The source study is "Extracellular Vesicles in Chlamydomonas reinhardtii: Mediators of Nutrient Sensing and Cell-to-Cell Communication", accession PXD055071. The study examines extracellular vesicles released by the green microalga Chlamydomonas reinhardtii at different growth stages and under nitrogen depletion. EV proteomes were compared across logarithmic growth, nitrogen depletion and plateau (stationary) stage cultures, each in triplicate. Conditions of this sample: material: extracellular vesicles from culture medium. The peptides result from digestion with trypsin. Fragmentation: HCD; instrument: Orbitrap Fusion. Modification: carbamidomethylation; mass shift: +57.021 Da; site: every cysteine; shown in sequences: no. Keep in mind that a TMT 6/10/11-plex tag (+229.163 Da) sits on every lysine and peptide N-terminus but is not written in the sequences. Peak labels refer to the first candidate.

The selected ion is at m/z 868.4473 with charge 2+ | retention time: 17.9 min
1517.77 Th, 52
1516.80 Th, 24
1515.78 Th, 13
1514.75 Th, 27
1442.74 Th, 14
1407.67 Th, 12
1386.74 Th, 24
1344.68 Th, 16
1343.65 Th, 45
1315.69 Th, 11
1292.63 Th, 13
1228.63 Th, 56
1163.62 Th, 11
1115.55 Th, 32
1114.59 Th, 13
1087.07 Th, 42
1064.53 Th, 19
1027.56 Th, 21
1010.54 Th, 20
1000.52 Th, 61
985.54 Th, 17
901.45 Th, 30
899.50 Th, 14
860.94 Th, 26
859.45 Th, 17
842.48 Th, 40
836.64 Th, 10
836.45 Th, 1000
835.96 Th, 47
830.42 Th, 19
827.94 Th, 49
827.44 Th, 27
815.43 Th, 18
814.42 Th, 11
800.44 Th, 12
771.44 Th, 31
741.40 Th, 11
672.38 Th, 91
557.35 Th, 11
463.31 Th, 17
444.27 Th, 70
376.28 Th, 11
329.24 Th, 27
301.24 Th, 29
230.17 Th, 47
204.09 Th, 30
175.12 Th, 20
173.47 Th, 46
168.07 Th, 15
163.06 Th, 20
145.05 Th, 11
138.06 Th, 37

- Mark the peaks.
  175.12: y(1)
230.17: whole tag
301.24: a(1)
329.24: b(1)
444.27: b(2)
557.35: b(3)
672.38: b(4)
771.44: b(5)
836.45: p-CH4SO++
842.48: b(6)
859.45: p-H2O++
899.50: b(7)
901.45: y(9)-CH4SO
1000.52: y(10)-CH4SO
1010.54: b(8)-NH3
1027.56: b(8)
1064.53: y(10)
1114.59: b(9)
1115.55: y(11)-CH4SO
1228.63: b(10)
1292.63: y(12)
1315.69: b(11)
1343.65: y(13)-CH4SO
1407.67: y(13)

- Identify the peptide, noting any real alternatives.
  1. VDLDVAGQSNSVM[Oxidation]R, probability 99%

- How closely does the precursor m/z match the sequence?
  The m/z should be 868.4459 in theory, so the error is +1.6 ppm.

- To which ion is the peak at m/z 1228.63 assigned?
  For m/z 1228.63, the assignment is b(10): the first 10 residues (VDLDVAGQSN), charge 1+.

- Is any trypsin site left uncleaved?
  No missed sites.